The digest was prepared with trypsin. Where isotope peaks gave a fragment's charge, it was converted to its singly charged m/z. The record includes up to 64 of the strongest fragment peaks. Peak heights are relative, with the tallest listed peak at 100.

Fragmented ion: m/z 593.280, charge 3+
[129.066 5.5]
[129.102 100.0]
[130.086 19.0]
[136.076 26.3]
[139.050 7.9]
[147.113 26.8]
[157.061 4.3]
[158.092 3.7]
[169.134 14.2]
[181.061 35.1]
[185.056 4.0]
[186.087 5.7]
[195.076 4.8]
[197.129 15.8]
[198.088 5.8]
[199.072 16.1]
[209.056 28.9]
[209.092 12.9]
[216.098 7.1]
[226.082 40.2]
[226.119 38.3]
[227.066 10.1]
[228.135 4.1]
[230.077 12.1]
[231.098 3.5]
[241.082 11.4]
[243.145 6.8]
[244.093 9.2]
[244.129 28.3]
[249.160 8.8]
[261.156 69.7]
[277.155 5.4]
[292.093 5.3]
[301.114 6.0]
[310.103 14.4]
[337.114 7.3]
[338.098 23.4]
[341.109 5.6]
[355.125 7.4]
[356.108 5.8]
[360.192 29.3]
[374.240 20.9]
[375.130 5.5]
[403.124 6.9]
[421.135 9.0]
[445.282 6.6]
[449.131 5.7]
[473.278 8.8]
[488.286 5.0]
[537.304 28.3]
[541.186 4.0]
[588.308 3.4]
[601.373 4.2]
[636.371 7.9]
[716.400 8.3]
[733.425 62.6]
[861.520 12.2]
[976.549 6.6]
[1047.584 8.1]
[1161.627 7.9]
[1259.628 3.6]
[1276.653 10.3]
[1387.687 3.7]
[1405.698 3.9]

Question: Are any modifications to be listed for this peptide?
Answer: No, there is none to report.

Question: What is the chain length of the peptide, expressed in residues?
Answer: A total of 15 residues.

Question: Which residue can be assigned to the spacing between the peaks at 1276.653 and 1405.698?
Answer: Gap 129.045: glutamate (E), residue mass 129.043.

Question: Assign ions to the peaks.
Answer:
m/z 147.113: y1
m/z 261.156: y2
m/z 374.240: y3
m/z 537.304: y4
m/z 636.371: y5
m/z 733.425: y6
m/z 861.520: y7
m/z 976.549: y8
m/z 1047.584: y9
m/z 1161.627: y10
m/z 1276.653: y11
m/z 1405.698: y12
m/z 244.093: b2
m/z 129.102: y1-H2O
m/z 130.086: y1-NH3
m/z 243.145: y2-H2O
m/z 244.129: y2-NH3
m/z 716.400: y6-NH3
m/z 1259.628: y11-NH3
m/z 1387.687: y12-H2O
m/z 226.082: b2-H2O
m/z 227.066: b2-NH3
m/z 355.125: b3-H2O
m/z 356.108: b3-NH3
m/z 216.098: a2
m/z 158.092: NA-CO internal
m/z 169.134: PV-CO internal
m/z 186.087: NA internal
m/z 197.129: PV internal
m/z 228.135: IN internal
m/z 230.077: DN internal
m/z 249.160: YI-CO internal
m/z 277.155: YI internal
m/z 301.114: DNA internal
m/z 360.192: PVY internal
m/z 473.278: PVYI internal
m/z 488.286: KPVY internal
m/z 136.076: immonium Y

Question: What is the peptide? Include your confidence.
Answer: ENEEDNADKPVYINK
P(correct): 0.99
Runners-up: none close

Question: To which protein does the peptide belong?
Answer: Nucleolar GTP-binding protein 2 (SFRICE_030106, A0A2H1WTS7, Spodoptera frugiperda), residues 507 to 521.

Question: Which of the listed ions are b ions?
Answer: b2.

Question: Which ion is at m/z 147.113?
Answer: m/z 147.113 is assigned as y1, that is, the last residue (K), charge 1+.